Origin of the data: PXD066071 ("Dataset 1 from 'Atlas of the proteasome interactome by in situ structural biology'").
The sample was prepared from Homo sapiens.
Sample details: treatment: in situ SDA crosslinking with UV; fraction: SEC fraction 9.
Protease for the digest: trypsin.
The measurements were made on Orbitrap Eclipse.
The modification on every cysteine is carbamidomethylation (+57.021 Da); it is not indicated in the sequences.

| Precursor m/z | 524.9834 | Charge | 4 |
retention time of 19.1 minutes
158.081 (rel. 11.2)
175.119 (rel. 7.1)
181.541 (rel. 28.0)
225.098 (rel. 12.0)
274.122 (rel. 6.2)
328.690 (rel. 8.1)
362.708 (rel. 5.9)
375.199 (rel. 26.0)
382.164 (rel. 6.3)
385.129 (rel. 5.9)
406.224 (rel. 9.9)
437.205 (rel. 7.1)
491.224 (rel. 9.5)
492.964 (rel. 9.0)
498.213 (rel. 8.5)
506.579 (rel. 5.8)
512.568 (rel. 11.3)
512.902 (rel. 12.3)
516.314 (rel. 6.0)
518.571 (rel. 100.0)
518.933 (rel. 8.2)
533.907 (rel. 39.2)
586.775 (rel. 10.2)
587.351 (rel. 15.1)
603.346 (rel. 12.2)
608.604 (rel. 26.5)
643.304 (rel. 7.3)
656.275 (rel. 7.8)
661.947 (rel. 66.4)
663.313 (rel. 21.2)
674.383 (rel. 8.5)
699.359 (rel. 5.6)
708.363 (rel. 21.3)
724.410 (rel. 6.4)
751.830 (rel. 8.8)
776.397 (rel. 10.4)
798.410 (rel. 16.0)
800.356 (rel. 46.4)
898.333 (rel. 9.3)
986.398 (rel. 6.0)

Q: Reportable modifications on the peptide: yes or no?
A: No, none.

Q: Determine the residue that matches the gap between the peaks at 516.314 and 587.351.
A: The gap equals 71.037 and corresponds to alanine (A), which has a residue mass of 71.037.

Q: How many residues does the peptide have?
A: Length: 18 residues.

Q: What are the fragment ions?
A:
  175.119 y1 +R
  516.314 y4 +DLL
  587.351 y5 +A
  724.410 y6 +H
  362.708 y6²⁺
  406.224 y7²⁺ +S
  643.304 y11²⁺
  751.830 y13²⁺ +GC
  800.356 y14²⁺ +P
  533.907 y14³⁺
  608.604 y16³⁺ +SH
  661.947 y17³⁺ +C
  274.122 b2 +LC
  498.213 b4 +SH
  225.098 internal SH
  385.129 internal CSH

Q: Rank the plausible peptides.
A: LCSHPGCTEDESHADLLR
Match confidence: 99%
Other candidates: none found

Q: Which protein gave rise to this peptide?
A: Ankyrin repeat and SOCS box protein 6 (ASB6, Q9NWX5), residues 307 to 324.

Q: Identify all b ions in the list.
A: b2 and b4.

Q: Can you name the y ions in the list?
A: y1, y4, y5, y6, y7, y11, y13, y14, y16 and y17.

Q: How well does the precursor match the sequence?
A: Calculated m/z 524.9836 implies an error of -0.3 ppm.